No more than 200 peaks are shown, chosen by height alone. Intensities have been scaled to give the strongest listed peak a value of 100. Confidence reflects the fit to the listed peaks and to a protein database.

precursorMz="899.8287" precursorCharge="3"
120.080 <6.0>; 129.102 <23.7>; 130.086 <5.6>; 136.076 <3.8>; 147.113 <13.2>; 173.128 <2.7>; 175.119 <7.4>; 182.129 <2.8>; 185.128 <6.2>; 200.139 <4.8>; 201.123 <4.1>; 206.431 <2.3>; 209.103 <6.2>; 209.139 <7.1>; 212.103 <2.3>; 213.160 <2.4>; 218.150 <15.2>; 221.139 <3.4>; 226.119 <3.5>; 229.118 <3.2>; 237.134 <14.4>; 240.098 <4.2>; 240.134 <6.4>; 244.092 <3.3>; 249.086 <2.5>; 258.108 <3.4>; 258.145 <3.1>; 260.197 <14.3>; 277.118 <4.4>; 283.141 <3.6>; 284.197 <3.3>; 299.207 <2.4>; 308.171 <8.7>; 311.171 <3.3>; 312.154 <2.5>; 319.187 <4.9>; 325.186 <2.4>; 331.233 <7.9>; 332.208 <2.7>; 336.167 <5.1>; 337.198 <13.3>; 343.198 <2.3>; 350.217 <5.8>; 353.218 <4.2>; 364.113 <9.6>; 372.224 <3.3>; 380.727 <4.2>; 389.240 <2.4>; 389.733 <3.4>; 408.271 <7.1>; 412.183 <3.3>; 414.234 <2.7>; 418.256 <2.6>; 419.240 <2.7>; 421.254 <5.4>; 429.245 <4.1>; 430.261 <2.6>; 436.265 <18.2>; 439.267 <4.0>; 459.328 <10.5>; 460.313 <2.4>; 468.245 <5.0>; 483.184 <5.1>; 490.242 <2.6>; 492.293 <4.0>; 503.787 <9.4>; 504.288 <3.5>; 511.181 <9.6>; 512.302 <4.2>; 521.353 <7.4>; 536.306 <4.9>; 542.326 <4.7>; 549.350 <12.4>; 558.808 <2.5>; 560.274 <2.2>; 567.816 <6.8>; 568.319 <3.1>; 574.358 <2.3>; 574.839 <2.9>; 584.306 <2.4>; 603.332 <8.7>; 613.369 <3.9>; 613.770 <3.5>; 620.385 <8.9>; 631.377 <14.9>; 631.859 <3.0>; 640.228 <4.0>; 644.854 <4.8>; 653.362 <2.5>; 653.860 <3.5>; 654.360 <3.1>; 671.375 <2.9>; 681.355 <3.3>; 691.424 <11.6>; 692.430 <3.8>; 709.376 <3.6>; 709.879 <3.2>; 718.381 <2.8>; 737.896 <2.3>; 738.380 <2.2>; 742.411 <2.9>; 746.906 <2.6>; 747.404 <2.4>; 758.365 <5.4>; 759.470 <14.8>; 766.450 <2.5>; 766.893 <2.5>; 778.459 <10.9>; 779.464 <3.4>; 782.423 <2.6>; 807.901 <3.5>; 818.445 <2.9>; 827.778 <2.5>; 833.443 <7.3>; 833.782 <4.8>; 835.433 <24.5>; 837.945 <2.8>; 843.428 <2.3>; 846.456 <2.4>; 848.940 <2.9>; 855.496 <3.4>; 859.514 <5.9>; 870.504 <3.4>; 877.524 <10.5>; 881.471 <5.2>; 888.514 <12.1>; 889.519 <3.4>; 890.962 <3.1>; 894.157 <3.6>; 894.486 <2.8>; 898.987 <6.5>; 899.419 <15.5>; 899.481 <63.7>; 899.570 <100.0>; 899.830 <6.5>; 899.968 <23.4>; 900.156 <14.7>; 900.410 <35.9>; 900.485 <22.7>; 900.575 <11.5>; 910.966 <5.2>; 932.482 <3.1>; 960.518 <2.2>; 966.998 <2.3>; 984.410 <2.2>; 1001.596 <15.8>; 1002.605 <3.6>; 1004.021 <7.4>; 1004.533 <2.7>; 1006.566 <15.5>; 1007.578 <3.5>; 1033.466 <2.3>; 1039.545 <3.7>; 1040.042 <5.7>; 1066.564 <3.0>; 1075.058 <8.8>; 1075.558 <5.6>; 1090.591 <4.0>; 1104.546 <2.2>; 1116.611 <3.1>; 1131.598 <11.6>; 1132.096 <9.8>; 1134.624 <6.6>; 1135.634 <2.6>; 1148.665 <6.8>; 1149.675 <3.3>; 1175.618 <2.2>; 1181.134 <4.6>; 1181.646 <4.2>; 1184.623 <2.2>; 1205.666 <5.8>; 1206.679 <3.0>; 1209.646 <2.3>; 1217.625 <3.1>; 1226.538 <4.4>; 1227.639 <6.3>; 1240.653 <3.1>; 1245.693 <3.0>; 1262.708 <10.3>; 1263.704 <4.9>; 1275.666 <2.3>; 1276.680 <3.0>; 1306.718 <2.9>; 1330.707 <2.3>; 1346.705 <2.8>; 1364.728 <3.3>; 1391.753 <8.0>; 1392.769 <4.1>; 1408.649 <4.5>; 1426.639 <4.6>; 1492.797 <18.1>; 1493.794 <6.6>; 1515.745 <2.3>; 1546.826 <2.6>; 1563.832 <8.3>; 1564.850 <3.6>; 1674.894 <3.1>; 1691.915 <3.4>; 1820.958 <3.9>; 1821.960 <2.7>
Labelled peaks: 120.08 (immonium F), 129.10 (y1-18), 130.09 (y1-17), 147.11 (y1), 182.13 (b2-18), 185.13 (internal LA), 200.14 (b2), 201.12 (y2-17), 209.10 (internal AH), 209.14 (internal HV-28), 213.16 (internal VL), 218.15 (y2), 229.12 (internal VE), 237.13 (internal HV), 240.10 (internal EQ-18), 240.13 (internal EK-18), 244.09 (internal EN), 258.11 (internal EQ), 258.15 (internal EK), 284.20 (internal VLA), 308.17 (internal AHV), 319.19 (b3-18), 331.23 (y3), 337.20 (b3), 343.20 (internal LAAS), 350.22 (internal HVL), 380.73 (b8-18^2), 389.73 (b8^2), 408.27 (a4), 414.23 (internal GDKI), 418.26 (b4-18), 419.24 (b4-17), 421.25 (internal AHVL), 429.25 (internal KGDK), 430.26 (b9-18^2), 436.27 (b4), 439.27 (b9^2), 459.33 (y4), 492.29 (y9-18^2), 503.79 (b10^2), 504.29 (b10^2 M+1), 521.35 (a5), 549.35 (b5), 558.81 (b11-18^2), 567.82 (b11^2), 568.32 (b11^2 M+1), 574.36 (y5), 574.84 (y10^2), 603.33 (b12^2), 613.37 (y6-18), 620.39 (b6), 631.38 (y6), 631.86 (y11^2), 644.85 (b13-18^2), 653.86 (b13^2), 654.36 (b13^2 M+1), 691.42 (b7), 692.43 (b7 M+1), 709.38 (b14-18^2), 709.88 (b14-18^2 M+1), 718.38 (b14^2), 737.90 (y13-18^2), 746.91 (y13^2), 747.40 (y13^2 M+1), 759.47 (y7), 766.89 (b15-17^2), 778.46 (b8), 779.46 (b8 M+1), 782.42 (y14^2), 833.44 (y23^3), 833.78 (y23^3 M+1), 846.46 (y15^2), 848.94 (b16^2), 859.51 (b9-18), 870.50 (y8-18), 877.52 (b9), 888.51 (y8), 889.52 (y8 M+1), 910.97 (y16^2), 1001.60 (y9), 1002.61 (y9 M+1), 1004.02 (y18^2), 1006.57 (b10), 1007.58 (b10 M+1), 1039.55 (y19^2), 1040.04 (y19^2 M+1), 1075.06 (y20^2), 1075.56 (y20^2 M+1), 1116.61 (b11-18), 1131.60 (y21^2), 1132.10 (y21^2 M+1), 1134.62 (b11), 1135.63 (b11 M+1), 1148.67 (y10), 1149.68 (y10 M+1), 1181.13 (y22^2), 1181.65 (y22^2 M+1), 1205.67 (b12), 1206.68 (b12 M+1), 1240.65 (b23^2), 1262.71 (y11), 1263.70 (y11 M+1), 1276.68 (y24-17^2), 1306.72 (b13), 1391.75 (y12), 1492.80 (y13), 1493.79 (y13 M+1), 1563.83 (y14)
Likeliest peptide: KAHVLAASVEQATENFLEKGDKIAK (confident, 99%)
PTMs: none
Precursor mass error: +5.4 ppm
Explained intensity: 52%
Bonds covered: 23 of 24
From protein: Catenin alpha-1 (CTNNA1, P35221)
Position in protein: 57-81
Protein's organism: Homo sapiens

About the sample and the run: Sample source (organism): Homo sapiens. Recorded for this sample: clinical group: histologically normal; time: fetal; material: heart; extract: basic reversed-phase peptide fractionation; method: basic reversed-phase fractionation, LTQ Orbitrap Elite; fraction: 14. Enzyme used for proteolysis: trypsin. The fragmentation method was HCD.